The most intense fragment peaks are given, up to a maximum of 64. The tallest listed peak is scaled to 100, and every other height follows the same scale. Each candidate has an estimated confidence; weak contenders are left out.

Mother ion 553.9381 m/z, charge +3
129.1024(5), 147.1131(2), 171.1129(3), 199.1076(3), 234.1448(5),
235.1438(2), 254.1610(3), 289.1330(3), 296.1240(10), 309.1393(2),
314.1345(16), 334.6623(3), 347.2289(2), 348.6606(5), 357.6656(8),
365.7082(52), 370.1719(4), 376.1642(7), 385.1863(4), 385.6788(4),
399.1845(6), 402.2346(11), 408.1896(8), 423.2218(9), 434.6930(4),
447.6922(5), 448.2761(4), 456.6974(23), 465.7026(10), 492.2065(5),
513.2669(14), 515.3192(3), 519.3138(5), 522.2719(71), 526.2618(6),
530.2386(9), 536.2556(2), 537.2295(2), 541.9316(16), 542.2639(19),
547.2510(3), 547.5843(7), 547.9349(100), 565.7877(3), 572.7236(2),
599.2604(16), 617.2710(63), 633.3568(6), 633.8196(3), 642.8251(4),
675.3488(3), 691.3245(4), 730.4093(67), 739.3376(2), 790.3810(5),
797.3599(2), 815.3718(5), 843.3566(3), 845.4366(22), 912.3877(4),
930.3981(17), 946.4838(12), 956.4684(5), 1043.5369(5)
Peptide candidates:
1. KC(cam)SPGSPTDPNATLSK (0.99)
Mods: carbamidomethylation on C2
Molecular formula: C68H114N20O26S
Error: -0.6 ppm
Cleavages seen: 13 of 15
Precursor neutral mass: 1658.792 Da
Order not fixed by the main ion series: K1-C2, P4-G5
Labelled peaks: y1-H2O = 129.1024; y1 = 147.1131; internal PT-CO = 171.1129; internal PT = 199.1076; y2 = 234.1448; b2 = 289.1330; internal PTD-H2O = 296.1240; b6²⁺ = 309.1393; internal PTD = 314.1345; y3 = 347.2289; b7-H2O²⁺ = 348.6606; b7²⁺ = 357.6656; y7²⁺ = 365.7082; b3 = 376.1642; b8-H2O²⁺ = 399.1845; b8²⁺ = 408.1896; y8²⁺ = 423.2218; y4 = 448.2761; b9-H2O²⁺ = 456.6974; b9²⁺ = 465.7026; y10-H2O²⁺ = 513.2669; y5 = 519.3138; y10²⁺ = 522.2719; b5 = 530.2386; precursor-H2O³⁺ = 547.9349; y11²⁺ = 565.7877; b6-H2O = 599.2604; b6 = 617.2710; y6 = 633.3568; y13-H2O²⁺ = 633.8196; y13²⁺ = 642.8251; y7 = 730.4093; b8-H2O = 797.3599; b8 = 815.3718; y8 = 845.4366; b9-H2O = 912.3877; b9 = 930.3981; y9 = 946.4838; y10 = 1043.5369

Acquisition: Sample details: run type: standard. These are HCD spectra. No biological sample was used; the peptides were synthesised.